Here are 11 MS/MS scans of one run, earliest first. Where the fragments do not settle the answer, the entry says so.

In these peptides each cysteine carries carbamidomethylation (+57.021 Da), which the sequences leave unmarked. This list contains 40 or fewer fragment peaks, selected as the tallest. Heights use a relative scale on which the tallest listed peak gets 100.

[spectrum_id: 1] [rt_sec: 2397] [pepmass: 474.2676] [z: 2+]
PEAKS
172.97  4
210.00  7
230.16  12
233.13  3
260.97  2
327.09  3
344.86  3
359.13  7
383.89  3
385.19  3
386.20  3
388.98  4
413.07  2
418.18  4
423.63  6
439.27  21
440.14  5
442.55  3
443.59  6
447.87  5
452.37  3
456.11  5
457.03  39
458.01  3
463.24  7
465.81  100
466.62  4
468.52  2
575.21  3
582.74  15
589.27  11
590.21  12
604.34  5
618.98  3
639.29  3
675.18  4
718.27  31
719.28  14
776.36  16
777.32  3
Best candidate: TKEGFLPR (0.45)
Peak labels:
mz,ion
385.19,y3
589.27,y5
718.27,y6
230.16,b2
359.13,b3
719.28,y6 M+1

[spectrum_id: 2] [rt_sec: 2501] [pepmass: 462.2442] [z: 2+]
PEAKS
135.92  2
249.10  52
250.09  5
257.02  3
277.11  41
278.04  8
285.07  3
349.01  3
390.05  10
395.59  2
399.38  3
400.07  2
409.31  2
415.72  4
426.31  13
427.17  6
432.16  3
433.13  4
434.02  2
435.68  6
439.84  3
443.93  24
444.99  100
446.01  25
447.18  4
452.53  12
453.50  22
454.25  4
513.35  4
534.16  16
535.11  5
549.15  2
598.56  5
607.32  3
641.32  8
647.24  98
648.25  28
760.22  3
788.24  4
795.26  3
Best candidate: YIITDNGK (0.65)
Peak labels:
mz,ion
433.13,y4
534.16,y5
647.24,y6
277.11,b2
390.05,b3
249.10,a2
453.50,parent-H2O 2+
535.11,y5 M+1
648.25,y6 M+1

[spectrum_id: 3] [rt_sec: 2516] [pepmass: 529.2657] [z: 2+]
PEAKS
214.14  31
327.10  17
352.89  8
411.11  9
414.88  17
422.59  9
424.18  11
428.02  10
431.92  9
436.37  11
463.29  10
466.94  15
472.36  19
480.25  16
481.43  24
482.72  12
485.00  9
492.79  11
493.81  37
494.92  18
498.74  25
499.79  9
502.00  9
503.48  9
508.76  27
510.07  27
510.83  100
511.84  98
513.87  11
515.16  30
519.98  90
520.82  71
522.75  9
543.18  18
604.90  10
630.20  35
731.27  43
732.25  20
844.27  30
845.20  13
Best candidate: VNLTDPNER (0.70)
Peak labels:
mz,ion
515.16,y4
630.20,y5
731.27,y6
844.27,y7
422.59,y7 2+
214.14,b2
327.10,b3
428.02,b4
543.18,b5
411.11,b4-NH3
519.98,parent-H2O 2+
732.25,y6 M+1
845.20,y7 M+1

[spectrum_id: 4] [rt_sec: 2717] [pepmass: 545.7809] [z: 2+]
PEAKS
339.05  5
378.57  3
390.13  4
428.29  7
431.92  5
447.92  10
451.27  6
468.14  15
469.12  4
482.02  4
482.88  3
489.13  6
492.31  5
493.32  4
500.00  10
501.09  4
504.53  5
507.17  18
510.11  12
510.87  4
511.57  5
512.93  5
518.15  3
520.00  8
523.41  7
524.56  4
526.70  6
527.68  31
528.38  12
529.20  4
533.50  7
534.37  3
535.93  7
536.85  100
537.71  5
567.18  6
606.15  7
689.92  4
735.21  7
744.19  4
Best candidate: QNLEVTMQK (0.75)
Peak labels:
mz,ion
507.17,y4
606.15,y5
735.21,y6
489.13,y4-H2O
339.05,b3-NH3
468.14,b4-NH3
567.18,b5-NH3
536.85,parent-H2O 2+
469.12,b4-NH3 M+1

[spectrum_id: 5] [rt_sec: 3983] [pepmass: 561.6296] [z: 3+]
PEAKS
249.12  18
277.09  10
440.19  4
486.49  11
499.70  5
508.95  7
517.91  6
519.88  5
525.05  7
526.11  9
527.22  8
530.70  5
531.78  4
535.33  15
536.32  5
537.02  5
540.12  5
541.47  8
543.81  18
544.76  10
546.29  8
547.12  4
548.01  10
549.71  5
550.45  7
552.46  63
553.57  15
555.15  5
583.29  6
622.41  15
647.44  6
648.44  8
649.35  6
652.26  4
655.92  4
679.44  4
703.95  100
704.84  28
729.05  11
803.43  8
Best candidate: YLYLVELQDRNEK (0.80)
Peak labels:
mz,ion
546.29,y4
622.41,y10 2+
703.95,y11 2+
277.09,b2
440.19,b3
652.26,b5
647.44,b10 2+
535.33,b4-H2O
249.12,a2
536.32,b4-H2O M+1

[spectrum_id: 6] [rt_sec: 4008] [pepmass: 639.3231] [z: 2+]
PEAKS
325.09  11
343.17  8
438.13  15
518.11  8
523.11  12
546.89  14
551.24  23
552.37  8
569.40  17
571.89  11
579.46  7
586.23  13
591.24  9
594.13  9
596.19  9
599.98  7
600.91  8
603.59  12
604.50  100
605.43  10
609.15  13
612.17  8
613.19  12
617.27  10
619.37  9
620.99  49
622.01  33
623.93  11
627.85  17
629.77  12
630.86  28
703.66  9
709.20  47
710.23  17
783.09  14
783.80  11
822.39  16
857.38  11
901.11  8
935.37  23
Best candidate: ENVLLGEGDGFK (0.85)
Peak labels:
mz,ion
523.11,y5
709.20,y7
822.39,y8
935.37,y9
343.17,b3
569.40,b5
325.09,b3-H2O
438.13,b4-H2O
551.24,b5-H2O
609.15,b6-NH3
710.23,y7 M+1

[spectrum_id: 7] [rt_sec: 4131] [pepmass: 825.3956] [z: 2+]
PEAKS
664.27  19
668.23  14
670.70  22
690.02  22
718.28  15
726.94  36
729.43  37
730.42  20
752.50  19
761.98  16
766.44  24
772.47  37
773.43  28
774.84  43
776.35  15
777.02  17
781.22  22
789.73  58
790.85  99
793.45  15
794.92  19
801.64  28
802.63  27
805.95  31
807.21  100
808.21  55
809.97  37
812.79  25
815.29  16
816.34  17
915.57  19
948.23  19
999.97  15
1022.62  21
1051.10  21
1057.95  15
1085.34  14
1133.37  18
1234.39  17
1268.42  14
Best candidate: SGELMNGTPVFTPDGK (0.40)
Peak labels:
mz,ion
664.27,y6
1133.37,b11
1234.39,b12
816.34,parent-H2O 2+

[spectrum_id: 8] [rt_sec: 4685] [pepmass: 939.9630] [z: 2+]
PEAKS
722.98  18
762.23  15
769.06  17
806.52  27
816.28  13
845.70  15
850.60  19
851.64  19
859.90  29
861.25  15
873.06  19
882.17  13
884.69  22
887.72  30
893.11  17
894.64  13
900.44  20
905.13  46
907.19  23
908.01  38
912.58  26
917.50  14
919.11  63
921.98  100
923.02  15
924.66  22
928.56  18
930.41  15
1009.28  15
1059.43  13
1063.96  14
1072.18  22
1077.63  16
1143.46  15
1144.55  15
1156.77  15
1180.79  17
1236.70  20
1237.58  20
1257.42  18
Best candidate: no peptide assigned

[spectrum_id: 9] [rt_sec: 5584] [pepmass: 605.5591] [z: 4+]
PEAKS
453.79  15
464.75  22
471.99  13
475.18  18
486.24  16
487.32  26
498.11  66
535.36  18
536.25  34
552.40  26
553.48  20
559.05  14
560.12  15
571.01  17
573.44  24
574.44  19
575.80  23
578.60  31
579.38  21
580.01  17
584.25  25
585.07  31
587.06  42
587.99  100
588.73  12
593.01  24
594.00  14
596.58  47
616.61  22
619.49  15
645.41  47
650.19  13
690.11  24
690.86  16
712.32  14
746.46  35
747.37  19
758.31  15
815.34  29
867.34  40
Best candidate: SKEHPFDFDFQLLELSEPLK (0.90)
Peak labels:
mz,ion
486.24,y4
573.44,y5
815.34,y7
552.40,b9 2+
690.11,b11 2+
746.46,b12 2+
498.11,b12 3+
867.34,b14 2+
645.41,b16 3+

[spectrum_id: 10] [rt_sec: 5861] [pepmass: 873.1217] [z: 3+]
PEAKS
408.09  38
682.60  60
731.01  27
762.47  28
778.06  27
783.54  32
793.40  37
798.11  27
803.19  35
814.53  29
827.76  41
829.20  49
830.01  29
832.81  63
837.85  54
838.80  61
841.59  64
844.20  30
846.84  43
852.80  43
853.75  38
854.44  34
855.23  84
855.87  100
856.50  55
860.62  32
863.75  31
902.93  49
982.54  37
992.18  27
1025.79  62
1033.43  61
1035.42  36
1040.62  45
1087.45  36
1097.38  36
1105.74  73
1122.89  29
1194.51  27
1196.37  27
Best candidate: ILEVLSSAGNILEDESANQILSSSK (0.80)
Peak labels:
mz,ion
408.09,y4
762.47,y7
902.93,y17 2+
1025.79,y20 2+
1196.37,y23 2+
1105.74,b21 2+
783.54,b15-H2O 2+
1122.89,y22-H2O 2+ or y22-NH3 2+

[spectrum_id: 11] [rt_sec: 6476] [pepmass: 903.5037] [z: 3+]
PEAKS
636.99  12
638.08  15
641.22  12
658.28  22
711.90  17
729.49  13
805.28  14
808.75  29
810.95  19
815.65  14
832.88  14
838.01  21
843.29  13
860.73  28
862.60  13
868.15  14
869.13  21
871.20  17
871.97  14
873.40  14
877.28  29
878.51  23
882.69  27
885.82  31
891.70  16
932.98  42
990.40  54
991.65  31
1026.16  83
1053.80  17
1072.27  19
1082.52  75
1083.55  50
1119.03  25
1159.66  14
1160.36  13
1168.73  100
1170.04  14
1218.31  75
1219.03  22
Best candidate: CIVTALADPNTFLLDPLLELKPVR (0.90)
Peak labels:
mz,ion
932.98,y16 2+
990.40,y17 2+
1026.16,y18 2+
1082.52,y19 2+
1168.73,y21 2+
658.28,b6
729.49,b7
1170.04,b21 2+
862.60,b16-H2O 2+
1218.31,y22 2+ or b22 2+

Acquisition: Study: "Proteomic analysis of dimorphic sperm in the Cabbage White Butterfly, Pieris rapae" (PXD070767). The sample originates from Pieris rapae rapae. Sperm from ejaculatory duct separated by panning in PBS with protease inhibitor, pelleted; tryptic peptides on 50 cm PepMap C18, 240 min gradient, Orbitrap Fusion Lumos DDA positive mode, CID MS2; label-free quantification in Proteome Discoverer 2.4. The sample: health: wild-caught adult male. The protein sample was treated with trypsin for digestion. Data were collected with CID fragmentation on Orbitrap Fusion Lumos. Fragment tolerance: 0.5 m/z.